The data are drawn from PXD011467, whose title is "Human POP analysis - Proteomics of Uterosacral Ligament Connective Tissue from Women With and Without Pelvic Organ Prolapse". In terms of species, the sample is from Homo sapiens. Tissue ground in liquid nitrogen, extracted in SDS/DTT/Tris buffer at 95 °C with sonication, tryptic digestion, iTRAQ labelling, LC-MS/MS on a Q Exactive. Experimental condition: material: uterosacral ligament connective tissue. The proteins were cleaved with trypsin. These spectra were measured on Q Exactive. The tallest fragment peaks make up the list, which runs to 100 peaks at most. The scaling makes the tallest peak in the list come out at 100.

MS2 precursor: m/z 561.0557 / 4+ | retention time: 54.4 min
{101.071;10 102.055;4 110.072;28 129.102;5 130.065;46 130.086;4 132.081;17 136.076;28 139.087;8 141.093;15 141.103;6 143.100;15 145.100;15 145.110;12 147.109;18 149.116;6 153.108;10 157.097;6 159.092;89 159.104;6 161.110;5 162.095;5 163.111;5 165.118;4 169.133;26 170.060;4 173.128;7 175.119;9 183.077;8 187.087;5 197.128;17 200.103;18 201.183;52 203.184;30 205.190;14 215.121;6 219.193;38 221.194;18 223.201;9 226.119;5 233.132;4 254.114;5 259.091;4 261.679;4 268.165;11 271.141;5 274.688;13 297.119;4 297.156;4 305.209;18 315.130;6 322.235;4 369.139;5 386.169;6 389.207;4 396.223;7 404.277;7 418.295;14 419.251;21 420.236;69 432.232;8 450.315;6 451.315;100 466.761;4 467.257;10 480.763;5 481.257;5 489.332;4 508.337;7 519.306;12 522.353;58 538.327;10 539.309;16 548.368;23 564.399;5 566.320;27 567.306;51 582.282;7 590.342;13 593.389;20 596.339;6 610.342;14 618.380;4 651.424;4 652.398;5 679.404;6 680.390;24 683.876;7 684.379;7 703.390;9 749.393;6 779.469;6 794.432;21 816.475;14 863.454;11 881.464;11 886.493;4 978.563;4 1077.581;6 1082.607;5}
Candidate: (itraq8)-N(deam)FINSPVAQADWAAK(itraq8) - 90%; or (itraq8)-NFIN(deam)SPVAQADWAAK(itraq8) - 5%
These differ only in where the modification sits.
Modifications: an iTRAQ 8-plex tag on the N-terminus, deamidation on N1 and an iTRAQ 8-plex tag on K15; Elemental formula: C88[13C]14H157N25[15N]2O29; Theoretical neutral mass: 2240.2051 Da; Bond coverage: 10 of 14; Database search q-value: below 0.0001; Order not shown by the fragments: P6-V7, A8-D11
Identified fragments (top candidate): 451.315 [y1]; 522.353 [y2]; 261.679 [y2^2+]; 593.389 [y3]; 779.469 [y4]; 420.236 [b1]; 567.306 [b2]; 680.390 [b3]; 794.432 [b4]; 881.464 [b5]; 1077.581 [b7]; 863.454 [b5-H2O]; 539.309 [a2]; 652.398 [a3]; 268.165 [int PVA]; 271.141 [int AQA]; 315.130 [int QAD]; 396.223 [int PVAQ]; 467.257 [int PVAQA]; 582.282 [int PVAQAD]; 101.071 [imm Q]; 159.092 [imm W]; 305.209 [tag ion]